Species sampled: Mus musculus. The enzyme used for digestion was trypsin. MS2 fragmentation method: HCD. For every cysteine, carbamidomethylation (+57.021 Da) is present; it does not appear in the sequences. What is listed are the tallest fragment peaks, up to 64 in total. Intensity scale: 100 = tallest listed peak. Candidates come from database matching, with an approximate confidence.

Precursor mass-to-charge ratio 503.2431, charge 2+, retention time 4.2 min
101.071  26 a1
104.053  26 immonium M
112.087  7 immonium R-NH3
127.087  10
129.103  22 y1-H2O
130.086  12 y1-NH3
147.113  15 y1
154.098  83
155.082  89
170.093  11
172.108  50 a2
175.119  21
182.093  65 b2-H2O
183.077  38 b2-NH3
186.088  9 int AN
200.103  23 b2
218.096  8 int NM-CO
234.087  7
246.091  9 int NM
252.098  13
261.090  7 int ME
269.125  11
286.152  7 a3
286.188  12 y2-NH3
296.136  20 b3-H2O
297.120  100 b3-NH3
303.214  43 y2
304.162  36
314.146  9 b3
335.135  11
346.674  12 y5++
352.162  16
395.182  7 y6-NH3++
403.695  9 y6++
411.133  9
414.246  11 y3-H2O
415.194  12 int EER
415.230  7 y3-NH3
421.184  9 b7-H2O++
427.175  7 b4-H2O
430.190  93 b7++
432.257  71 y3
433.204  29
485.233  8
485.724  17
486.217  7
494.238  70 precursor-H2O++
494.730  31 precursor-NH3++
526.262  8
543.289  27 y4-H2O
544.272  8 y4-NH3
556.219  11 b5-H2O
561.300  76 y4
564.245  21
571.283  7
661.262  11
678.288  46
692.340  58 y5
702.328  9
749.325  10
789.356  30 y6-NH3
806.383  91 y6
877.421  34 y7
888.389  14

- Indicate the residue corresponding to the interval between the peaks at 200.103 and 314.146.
  The residue mass of asparagine (N) is 114.043, which matches the gap of 114.043.

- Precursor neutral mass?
  From (m/z − 1.00728) × 2 we get 1004.472 Da.

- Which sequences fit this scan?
  QANMEERK, confident, 99%

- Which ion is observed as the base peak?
  m/z 297.120 is due to b3-NH3, that is, the first 3 residues (QAN), charge 1+ after loss of ammonia.

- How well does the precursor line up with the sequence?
  Referenced to the computed m/z of 503.2427, the error is +0.7 ppm.

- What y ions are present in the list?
  y1, y2, y3, y4, y5, y6 and y7.

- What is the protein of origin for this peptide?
  Gelsolin (Gsn, P13020), residues 347 to 354.